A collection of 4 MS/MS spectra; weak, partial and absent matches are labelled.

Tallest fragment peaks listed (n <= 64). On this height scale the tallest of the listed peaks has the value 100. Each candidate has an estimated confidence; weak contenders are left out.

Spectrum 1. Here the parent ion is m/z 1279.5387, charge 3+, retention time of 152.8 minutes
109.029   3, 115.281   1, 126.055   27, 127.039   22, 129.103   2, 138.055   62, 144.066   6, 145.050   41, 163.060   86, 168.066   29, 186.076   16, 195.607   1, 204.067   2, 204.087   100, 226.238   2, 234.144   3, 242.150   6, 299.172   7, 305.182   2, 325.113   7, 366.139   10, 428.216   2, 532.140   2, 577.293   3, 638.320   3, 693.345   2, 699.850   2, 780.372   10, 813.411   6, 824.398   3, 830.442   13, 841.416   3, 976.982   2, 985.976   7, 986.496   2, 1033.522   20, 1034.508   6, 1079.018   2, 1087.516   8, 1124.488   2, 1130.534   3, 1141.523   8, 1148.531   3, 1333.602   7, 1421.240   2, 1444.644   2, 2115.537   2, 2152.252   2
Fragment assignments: y2 = 234.144, y3 = 305.182, y6 = 577.293, y9 = 830.442, y12 = 1130.534, b2 = 242.150, b3 = 299.172, b7 = 841.416, b10 = 1141.523, y1-H2O = 129.103, y9-NH3 = 813.411, b6-NH3 = 638.320, b7-NH3 = 824.398, b10-NH3 = 1124.488, ox HexNAc fragment = 138.055, ox HexNAc fragment = 144.066, ox HexNAc-2H2O = 168.066, ox HexNAc-H2O = 186.076, ox HexNAc = 204.087, ox HexHexNAc = 366.139, Y0(2+) = 985.976, Y1(2+) = 1087.516, internal-QGLE = 428.216
Peptide call: LQGLENWGQDPGVSAN(HexNAc2Hex9)ASK with an M+1 precursor (fairly high, 90%)
Modified residues: an N-glycan of composition HexNAc2Hex9 on N16
Chemical formula: C154H247N27O85

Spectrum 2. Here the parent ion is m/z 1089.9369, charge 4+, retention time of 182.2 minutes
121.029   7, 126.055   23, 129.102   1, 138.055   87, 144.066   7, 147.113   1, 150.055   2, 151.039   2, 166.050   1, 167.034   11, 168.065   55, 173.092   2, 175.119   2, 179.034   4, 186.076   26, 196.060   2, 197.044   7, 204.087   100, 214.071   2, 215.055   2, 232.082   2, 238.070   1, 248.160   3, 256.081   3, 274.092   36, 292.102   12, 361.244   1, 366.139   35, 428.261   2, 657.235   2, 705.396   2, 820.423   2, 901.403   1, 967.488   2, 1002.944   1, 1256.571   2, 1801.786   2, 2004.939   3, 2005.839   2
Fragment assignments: y1 = 147.113, y2 = 248.160, y3 = 361.244, y6 = 705.396, y7 = 820.423, y8 = 967.488, y11 = 1256.571, b2 = 173.092, y1-H2O = 129.102, ox HexNAc fragment = 138.055, ox HexNAc fragment = 144.066, ox HexNAc-2H2O = 168.065, ox HexNAc-H2O = 186.076, ox HexNAc = 204.087, ox NeuAc-H2O = 274.092, ox NeuAc = 292.102, ox HexHexNAc = 366.139, ox HexHexNAcNeuAc = 657.235, Y0(2+) = 901.403, Y1(2+) = 1002.944
Peptide call: TAVNC(cam)SSDFDAC(cam)LITK plus an N-glycan near 2555 Da; its composition is open (fairly high, 90%)

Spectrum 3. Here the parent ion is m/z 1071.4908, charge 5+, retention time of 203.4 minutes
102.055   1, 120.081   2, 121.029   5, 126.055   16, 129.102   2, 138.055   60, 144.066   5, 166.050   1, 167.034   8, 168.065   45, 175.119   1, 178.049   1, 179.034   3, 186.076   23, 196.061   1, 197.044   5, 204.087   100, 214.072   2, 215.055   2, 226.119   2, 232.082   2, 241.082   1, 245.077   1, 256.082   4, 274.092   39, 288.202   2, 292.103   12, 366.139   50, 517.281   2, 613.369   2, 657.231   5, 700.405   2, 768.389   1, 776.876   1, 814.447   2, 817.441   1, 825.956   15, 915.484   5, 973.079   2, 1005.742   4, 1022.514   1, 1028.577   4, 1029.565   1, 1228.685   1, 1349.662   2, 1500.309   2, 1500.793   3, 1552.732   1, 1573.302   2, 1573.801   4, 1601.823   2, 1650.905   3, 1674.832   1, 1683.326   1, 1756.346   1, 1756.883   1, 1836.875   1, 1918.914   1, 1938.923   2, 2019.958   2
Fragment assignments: y1 = 175.119, y2 = 288.202, y5 = 613.369, y6 = 700.405, y7 = 814.447, y8 = 915.484, y9 = 1028.577, y11 = 1228.685, y15 = 1650.905, y15(2+) = 825.956, y15-NH3(2+) = 817.441, ox HexNAc fragment = 138.055, ox HexNAc fragment = 144.066, ox HexNAc-2H2O = 168.065, ox HexNAc-H2O = 186.076, ox HexNAc = 204.087, ox HexHexNAc = 366.139, Y1(2+) = 1500.309, Y2(2+) = 1601.823, immonium E = 102.055
Peptide call: RSNYTPITNVPPEVTVLTNSPVELR plus an N-glycan near 2556 Da; its composition is open, taking the precursor as the M+1 isotope peak (fairly high, 90%)

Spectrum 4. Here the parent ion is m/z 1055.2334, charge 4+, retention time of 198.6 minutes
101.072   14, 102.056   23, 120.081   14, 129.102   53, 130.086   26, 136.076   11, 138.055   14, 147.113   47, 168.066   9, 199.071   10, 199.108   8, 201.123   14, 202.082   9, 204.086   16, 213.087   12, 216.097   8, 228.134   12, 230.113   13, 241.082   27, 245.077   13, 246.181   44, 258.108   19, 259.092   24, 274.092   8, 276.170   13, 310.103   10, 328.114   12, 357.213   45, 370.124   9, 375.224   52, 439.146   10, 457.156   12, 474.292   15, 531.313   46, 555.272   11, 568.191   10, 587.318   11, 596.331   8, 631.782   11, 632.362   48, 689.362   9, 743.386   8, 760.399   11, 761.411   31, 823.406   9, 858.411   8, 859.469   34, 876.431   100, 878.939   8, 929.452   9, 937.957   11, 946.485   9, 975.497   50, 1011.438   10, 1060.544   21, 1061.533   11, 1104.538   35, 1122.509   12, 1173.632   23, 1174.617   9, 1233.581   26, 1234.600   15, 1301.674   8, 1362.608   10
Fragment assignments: nothing assigned
Peptide call: unidentified

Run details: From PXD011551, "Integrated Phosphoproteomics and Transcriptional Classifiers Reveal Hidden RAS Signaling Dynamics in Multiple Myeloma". The sample under study is from Homo sapiens. Proteins were proteolysed with trypsin. Measured on Q Exactive Plus (HCD).